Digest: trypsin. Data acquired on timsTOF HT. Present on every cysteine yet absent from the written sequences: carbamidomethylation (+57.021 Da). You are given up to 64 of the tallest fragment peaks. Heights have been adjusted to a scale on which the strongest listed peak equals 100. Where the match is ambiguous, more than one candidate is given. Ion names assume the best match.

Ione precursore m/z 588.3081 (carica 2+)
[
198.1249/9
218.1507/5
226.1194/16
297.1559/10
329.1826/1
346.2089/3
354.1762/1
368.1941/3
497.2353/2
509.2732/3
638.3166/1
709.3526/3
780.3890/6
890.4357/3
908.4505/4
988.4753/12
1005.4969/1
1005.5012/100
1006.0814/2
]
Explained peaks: 198.1249 = int(PQ-CO); 218.1507 = y2+; 226.1194 = int(PQ); 297.1559 = int(PQA); 329.1826 = y3-NH3+; 346.2089 = y3+; 368.1941 = int(PQAA); 497.2353 = int(PQAAE); 509.2732 = y4+; 638.3166 = y5+; 709.3526 = y6+; 780.3890 = y7+; 890.4357 = y8-H2O+; 908.4505 = y8+; 988.4753 = y9-NH3+; 1005.5012 = y9+
What it could be:
* GIPQAAEYQAK: very strong
Mods: none; Calculated mass: 1174.5982 Da; Measured neutral mass: 1174.602 Da